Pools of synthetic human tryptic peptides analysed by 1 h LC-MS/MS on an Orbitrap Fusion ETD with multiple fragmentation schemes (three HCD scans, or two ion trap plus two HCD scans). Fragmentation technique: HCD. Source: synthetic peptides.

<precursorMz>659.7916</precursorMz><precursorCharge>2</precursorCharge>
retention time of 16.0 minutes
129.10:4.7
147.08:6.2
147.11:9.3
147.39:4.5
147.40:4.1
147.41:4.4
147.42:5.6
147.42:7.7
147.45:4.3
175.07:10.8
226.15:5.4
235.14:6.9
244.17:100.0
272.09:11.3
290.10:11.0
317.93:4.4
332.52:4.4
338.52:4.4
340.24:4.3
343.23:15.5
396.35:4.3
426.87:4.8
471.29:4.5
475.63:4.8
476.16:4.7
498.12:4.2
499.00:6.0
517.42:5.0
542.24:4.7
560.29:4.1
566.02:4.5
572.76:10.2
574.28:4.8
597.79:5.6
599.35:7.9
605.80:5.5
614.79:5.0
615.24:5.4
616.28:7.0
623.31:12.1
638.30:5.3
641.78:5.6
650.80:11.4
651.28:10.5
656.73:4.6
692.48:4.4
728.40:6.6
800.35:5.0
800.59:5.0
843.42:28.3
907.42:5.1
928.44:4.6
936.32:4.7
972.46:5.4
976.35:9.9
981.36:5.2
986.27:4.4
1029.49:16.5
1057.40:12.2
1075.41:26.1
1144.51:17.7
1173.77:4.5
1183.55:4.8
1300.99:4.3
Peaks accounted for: y1 +K = 147.11, y2 +P = 244.17, y3 +V = 343.23, y4 +Q = 471.29, y5 +Q = 599.35, y6 +E = 728.40, y7 +D = 843.42, y8 +E = 972.46, y9 +G = 1029.49, y10 +D = 1144.51, y10 2+ = 572.76, y11 2+ +S = 616.28, b2 +SS = 175.07, b3 +D = 290.10, b5 +GE = 476.16, b9 = 976.35, b10 +V = 1075.41, y1-H2O = 129.10, y2-H2O = 226.15, b3-H2O = 272.09, b10-H2O = 1057.40, a2 = 147.08, parent-NH3 2+ = 651.28
Call: SSDGEDEQQVPK
Confidence: 99%
Chemical formula: C52H83N15O25
Monoisotopic mass: 1317.5685 Da
Matched intensity: 61%
Neutral mass: 1317.569 Da
Order taken from the database: none